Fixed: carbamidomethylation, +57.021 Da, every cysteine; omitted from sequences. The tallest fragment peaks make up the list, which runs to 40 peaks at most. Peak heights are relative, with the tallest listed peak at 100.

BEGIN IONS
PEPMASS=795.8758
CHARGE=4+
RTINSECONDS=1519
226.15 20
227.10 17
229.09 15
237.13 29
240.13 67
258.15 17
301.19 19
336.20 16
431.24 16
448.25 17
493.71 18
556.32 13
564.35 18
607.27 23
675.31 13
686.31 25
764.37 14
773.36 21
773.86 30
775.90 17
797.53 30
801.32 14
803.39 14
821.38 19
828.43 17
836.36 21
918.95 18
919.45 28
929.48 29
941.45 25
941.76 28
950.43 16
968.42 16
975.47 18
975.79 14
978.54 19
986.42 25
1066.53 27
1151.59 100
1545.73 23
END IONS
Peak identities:
m/z 226.15: y2-H2O
m/z 240.13: b2-H2O
m/z 258.15: b2
m/z 301.19: y3
m/z 431.24: y4-NH3
m/z 448.25: y4
m/z 686.31: internal-PYCHK
m/z 836.36: b22(3+)
m/z 918.95: y15(2+)
m/z 919.45: y15(2+)+i
m/z 941.45: y25(3+)
m/z 1151.59: y10
Proposed peptide: [Carbamyl]-TLTPGGHAEHDGQPYCHKPCYGILFGPK [fairly confident]
PTMs: carbamylation on the N-terminus | Mass error: +1.1 ppm | Intensity explained: 40% | Backbone bonds with an ion: 7 of 27 | From protein: Cysteine-rich protein 2 (CRIP2, P52943) | Position in protein: 159-186

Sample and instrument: Sample: Homo sapiens. Sample details: material: lung tissue; clinical group: adjacent non-tumor lung; method: label-free LC-MS/MS, Q Exactive, basic reversed-phase fractionation; fraction: bRPLC fraction 06. The protein sample was treated with trypsin for digestion. The spectra were recorded with HCD fragmentation.